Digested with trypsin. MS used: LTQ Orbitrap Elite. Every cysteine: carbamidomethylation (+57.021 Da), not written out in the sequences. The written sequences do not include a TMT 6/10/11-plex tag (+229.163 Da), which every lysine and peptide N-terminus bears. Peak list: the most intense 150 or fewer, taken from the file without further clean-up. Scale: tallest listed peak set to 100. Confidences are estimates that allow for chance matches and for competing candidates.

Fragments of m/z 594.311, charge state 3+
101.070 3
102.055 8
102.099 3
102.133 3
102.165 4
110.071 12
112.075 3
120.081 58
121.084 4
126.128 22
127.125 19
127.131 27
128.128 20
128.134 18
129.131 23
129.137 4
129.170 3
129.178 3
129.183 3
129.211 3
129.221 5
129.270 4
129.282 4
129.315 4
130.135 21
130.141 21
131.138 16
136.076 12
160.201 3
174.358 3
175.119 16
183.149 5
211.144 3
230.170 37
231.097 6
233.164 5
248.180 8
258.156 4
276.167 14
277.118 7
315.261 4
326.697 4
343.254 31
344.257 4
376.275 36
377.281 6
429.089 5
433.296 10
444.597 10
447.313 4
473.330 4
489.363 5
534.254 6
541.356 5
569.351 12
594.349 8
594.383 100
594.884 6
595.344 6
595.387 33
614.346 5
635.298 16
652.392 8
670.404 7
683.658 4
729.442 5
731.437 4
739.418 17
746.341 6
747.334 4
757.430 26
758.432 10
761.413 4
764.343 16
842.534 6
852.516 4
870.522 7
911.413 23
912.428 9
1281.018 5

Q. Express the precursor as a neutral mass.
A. Neutral mass = 3 × (m/z − 1.00728) = 1779.911 Da.

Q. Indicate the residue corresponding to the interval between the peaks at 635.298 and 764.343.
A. The observed gap, 129.045, agrees with the residue mass of glutamate (E), 129.043.

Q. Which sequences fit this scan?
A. LPETSLFETEETR - 99%

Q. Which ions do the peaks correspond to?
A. [(120.08, "imm. F"), (230.17, "cleaved tag"), (343.25, "b1"), (127.13, "reporter ion"), (757.43, "b5"), (911.41, "y7"), (129.13, "reporter ion"), (126.13, "reporter ion"), (130.14, "reporter ion"), (130.14, "reporter ion"), (128.13, "reporter ion"), (127.13, "reporter ion"), (128.13, "reporter ion"), (739.42, "b5-H2O"), (764.34, "y6"), (175.12, "y1"), (635.30, "y5"), (131.14, "reporter ion"), (276.17, "y2"), (569.35, "b3"), (758.43, "b5 iso1"), (652.39, "b4-H2O"), (102.06, "imm. E"), (870.52, "b6"), (277.12, "FE internal"), (670.40, "b4"), (746.34, "y6-H2O"), (231.10, "ET internal"), (534.25, "y4"), (541.36, "a3"), (852.52, "b6-H2O"), (129.14, "reporter ion"), (121.08, "imm. F iso1"), (315.26, "a1"), (258.16, "y2-H2O"), (344.26, "b1 iso1")]

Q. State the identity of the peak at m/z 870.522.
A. Ion b6 is the peak at m/z 870.522: the first 6 residues (LPETSL), charge 1+.

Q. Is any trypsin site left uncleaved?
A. Missed cleavages: none.

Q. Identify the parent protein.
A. Lysine--tRNA ligase (Kars1, Q5XIM7), residues 437 to 449 (shared; other genes: 1).

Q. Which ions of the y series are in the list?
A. y1, y2, y4, y5, y6 and y7.